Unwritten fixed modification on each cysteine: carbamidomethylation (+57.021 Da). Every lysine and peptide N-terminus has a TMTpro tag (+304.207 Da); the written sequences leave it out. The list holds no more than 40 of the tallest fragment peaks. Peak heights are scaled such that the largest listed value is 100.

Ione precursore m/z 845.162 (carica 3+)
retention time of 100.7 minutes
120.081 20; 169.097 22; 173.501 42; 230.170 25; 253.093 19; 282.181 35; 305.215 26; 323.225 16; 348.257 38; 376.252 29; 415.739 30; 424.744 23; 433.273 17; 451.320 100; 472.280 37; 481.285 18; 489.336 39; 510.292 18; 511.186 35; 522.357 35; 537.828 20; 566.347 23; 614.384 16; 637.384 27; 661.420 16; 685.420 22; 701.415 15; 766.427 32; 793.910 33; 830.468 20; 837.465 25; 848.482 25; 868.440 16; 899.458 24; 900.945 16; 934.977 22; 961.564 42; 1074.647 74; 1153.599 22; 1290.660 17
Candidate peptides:
1) QLSQSLLPAIVELAEDAK 99%
Mods: only the fixed ones; Calculated mass: 2532.4660 Da; Matched intensity: 42%; Bond coverage: 9 of 17; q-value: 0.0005; Residues whose order the peaks leave open: L2-S5, P8-L13
Matched peaks:
m/z 451.320: y1
m/z 522.357: y2
m/z 637.384: y3
m/z 766.427: y4
m/z 837.465: y5
m/z 433.273: b1
m/z 848.482: b5
m/z 961.564: b6
m/z 1074.647: b7
m/z 830.468: b5-H2O
m/z 282.181: LPA internal
m/z 510.292: PAIVE internal
m/z 305.215: tag ion

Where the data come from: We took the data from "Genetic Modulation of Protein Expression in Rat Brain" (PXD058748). Sample from Rattus norvegicus. The peptides come from proteins digested with trypsin. Spectra from Orbitrap Fusion, fragmentation method HCD.